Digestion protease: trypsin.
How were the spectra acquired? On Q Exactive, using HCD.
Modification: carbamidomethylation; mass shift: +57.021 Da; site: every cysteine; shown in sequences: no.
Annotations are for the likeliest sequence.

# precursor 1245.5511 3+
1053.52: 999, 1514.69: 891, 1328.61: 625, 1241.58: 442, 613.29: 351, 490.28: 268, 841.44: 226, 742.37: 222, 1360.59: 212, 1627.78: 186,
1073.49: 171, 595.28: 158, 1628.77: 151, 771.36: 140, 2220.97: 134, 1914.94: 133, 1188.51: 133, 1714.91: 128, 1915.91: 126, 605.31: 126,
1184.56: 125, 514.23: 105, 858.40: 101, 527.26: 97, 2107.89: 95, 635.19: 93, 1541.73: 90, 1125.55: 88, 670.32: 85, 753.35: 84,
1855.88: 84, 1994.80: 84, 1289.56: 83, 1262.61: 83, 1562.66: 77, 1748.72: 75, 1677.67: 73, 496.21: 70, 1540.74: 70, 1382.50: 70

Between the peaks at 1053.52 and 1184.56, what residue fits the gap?
The gap is 131.04, which matches methionine (M), residue mass 131.04.

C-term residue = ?
Arginine (R).

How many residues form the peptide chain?
36 residues in total.

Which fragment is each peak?
- 490.28: y4
- 605.31: y5
- 742.37: y6
- 841.44: y7
- 1053.52: y9
- 527.26: y9²⁺
- 1184.56: y10
- 1241.58: y11
- 1328.61: y12
- 1514.69: y13
- 1627.78: y14
- 1855.88: y16
- 514.23: b5
- 613.29: b6
- 670.32: b7
- 771.36: b8
- 858.40: b9
- 1073.49: b12
- 1188.51: b13
- 1289.56: b14
- 1360.59: b15
- 1562.66: b17
- 1677.67: b18
- 1748.72: b19
- 1994.80: b21
- 2107.89: b22
- 2220.97: b23
- 496.21: b5-H2O
- 595.28: b6-H2O
- 753.35: b8-H2O

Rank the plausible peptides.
{"HSSTTVGTSSGADTASDDAMDLIWSGMPDVHDAMLR": "99%"}

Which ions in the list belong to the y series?
y4, y5, y6, y7, y9, y10, y11, y12, y13, y14 and y16.

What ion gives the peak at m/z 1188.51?
The signal at m/z 1188.51 is annotated b13: the first 13 residues (HSSTTVGTSSGAD), charge 1+.